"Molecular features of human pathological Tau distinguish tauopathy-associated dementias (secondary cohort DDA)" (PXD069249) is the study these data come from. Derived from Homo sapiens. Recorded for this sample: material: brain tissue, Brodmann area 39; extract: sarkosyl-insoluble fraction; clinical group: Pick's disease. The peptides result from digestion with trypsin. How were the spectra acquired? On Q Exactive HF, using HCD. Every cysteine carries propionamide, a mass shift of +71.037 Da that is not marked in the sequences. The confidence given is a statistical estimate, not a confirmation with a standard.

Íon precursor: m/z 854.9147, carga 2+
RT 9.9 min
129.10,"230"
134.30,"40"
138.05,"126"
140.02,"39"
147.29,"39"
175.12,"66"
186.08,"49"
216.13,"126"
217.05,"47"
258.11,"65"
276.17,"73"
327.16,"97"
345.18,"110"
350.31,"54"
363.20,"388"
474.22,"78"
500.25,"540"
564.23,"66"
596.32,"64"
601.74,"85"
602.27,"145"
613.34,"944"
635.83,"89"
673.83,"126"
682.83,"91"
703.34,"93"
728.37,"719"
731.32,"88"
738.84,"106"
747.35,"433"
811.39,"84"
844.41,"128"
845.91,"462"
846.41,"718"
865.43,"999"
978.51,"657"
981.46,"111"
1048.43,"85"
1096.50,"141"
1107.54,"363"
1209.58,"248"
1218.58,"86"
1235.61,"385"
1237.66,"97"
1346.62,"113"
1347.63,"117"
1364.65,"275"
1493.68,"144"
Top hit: SKEEQELHDIHSTR (very high, 99%)
Modifications: none; Monoisotopic mass: 1707.8176 Da; Precursor mass error: -1.6 ppm; Bond coverage: 13 of 13; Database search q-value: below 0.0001; Protein match: Neuronal membrane glycoprotein M6-a (GPM6A, P51674); Residues the ladder does not order: none
Ions assigned:
* 175.12 = y1
* 276.17 = y2
* 363.20 = y3
* 500.25 = y4
* 613.34 = y5
* 728.37 = y6
* 865.43 = y7
* 978.51 = y8
* 1107.54 = y9
* 1235.61 = y10
* 1364.65 = y11
* 682.83 = y11 2+
* 1493.68 = y12
* 747.35 = y12 2+
* 811.39 = y13 2+
* 216.13 = b2
* 345.18 = b3
* 474.22 = b4
* 602.27 = b5
* 731.32 = b6
* 844.41 = b7
* 981.46 = b8
* 1096.50 = b9
* 1209.58 = b10
* 1346.62 = b11
* 673.83 = b11 2+
* 596.32 = y5-NH3
* 1218.58 = y10-NH3
* 1347.63 = y11-NH3
* 738.84 = y12-NH3 2+
* 327.16 = b3-H2O
* 845.91 = p-H2O 2+
* 846.41 = p-NH3 2+
* 258.11 = int EQ